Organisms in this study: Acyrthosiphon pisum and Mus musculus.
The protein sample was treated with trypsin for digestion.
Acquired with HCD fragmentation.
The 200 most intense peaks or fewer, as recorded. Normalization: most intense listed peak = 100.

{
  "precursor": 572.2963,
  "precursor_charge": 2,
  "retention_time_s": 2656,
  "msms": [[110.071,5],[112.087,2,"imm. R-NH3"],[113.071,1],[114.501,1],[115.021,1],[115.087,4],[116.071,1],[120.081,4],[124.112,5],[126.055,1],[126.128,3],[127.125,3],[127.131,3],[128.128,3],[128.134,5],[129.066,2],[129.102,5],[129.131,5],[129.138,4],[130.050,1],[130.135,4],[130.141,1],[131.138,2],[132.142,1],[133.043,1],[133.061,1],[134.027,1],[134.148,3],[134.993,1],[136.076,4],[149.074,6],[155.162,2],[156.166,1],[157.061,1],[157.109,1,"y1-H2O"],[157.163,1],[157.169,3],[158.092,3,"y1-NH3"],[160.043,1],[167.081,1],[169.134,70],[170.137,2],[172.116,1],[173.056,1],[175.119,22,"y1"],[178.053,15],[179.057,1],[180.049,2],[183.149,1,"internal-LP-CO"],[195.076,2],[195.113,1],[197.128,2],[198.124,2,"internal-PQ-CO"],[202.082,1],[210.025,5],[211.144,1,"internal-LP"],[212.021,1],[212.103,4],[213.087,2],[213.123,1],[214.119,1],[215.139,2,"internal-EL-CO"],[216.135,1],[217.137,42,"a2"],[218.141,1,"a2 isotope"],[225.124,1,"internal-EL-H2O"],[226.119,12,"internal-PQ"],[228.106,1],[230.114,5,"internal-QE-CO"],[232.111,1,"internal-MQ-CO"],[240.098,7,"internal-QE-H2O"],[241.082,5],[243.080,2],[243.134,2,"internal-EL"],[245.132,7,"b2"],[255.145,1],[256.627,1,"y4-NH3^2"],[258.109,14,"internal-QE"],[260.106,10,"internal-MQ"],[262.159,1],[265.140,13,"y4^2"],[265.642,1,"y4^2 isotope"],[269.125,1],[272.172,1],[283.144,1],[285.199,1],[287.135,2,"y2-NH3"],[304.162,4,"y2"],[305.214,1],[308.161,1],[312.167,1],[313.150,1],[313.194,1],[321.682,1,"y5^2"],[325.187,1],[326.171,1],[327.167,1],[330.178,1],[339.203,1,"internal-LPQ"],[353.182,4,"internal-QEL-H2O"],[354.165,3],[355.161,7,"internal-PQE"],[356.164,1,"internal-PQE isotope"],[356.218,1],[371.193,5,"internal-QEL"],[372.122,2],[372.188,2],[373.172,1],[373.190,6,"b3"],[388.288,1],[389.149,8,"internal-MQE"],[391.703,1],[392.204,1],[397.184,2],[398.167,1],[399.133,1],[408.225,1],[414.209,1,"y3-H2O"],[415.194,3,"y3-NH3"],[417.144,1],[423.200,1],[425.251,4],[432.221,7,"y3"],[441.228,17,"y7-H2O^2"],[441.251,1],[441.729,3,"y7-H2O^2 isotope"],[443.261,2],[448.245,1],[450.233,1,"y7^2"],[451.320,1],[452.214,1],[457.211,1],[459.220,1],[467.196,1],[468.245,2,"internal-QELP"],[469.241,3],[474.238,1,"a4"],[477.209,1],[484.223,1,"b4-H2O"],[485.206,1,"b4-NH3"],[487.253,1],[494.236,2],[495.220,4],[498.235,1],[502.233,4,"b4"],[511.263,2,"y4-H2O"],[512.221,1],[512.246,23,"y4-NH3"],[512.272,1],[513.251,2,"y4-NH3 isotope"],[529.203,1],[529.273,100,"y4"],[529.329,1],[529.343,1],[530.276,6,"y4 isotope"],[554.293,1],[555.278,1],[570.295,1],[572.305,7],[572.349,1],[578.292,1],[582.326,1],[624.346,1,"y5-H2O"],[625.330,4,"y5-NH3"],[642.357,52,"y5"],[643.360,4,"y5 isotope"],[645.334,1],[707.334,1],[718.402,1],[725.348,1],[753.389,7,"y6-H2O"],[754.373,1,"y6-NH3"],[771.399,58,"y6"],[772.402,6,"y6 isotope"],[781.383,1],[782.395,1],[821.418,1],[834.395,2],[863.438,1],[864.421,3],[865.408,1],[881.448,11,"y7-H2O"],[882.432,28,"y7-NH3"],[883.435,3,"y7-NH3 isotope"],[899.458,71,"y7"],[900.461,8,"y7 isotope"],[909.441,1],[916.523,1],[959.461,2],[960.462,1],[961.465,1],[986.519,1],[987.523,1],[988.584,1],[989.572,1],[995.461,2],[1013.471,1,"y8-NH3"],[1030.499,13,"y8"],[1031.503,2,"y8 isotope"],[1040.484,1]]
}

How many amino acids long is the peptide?
Residue count: 9.

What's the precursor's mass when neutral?
From (m/z − 1.00728) × 2 we get 1142.578 Da.

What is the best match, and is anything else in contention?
{"LMQELPQER": "almost certain"}

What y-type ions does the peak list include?
y1, y2, y3, y4, y5, y6, y7 and y8.

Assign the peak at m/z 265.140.
Identity of m/z 265.140: y4^2 - the last 4 residues (PQER), charge 2+.

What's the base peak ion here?
Ion y4 is the peak at m/z 529.273: the last 4 residues (PQER), charge 1+.

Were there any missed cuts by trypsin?
Zero.